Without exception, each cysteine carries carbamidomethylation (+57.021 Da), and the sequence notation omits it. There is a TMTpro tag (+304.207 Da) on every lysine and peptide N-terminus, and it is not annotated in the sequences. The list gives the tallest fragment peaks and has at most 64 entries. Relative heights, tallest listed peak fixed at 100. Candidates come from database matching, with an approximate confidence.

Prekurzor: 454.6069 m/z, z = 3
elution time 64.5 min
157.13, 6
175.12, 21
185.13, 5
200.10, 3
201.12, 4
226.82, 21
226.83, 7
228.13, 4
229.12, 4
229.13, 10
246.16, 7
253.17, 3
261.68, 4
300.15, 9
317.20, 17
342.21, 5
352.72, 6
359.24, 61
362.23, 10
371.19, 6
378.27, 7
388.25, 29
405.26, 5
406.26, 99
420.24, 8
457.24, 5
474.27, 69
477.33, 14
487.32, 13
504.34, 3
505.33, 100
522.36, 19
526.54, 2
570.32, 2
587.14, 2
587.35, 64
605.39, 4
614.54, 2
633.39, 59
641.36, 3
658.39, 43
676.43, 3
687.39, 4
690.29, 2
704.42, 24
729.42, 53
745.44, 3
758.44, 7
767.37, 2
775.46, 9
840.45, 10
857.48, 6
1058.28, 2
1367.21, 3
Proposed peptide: TVQAALDIAR, probability 0.99
Modifications: only the fixed ones
Explained intensity: 84%
Bonds covered: 9 of 9
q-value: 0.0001
Precursor neutral mass: 1360.799 Da
Ions assigned: 157.13 int AL-CO, 175.12 y1, 185.13 int AL, 200.10 int QA, 201.12 int LD-CO, 228.13 int VQ, 229.12 int LD, 229.13 y2-NH3, 246.16 y2, 300.15 int ALD, 342.21 y3-NH3, 359.24 y3, 371.19 int AALD, 378.27 a1, 406.26 b1, 420.24 y8-H2O²⁺, 457.24 y4-NH3, 474.27 y4, 477.33 a2, 487.32 b2-H2O, 505.33 b2, 570.32 y5-NH3, 587.35 y5, 605.39 a3, 633.39 b3, 641.36 y6-NH3, 658.39 y6, 676.43 a4, 687.39 b4-NH3, 704.42 b4, 729.42 y7, 758.44 b5-NH3, 775.46 b5, 840.45 y8-NH3, 857.48 y8

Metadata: Enzyme: trypsin. Spectrometer: Orbitrap Fusion Lumos.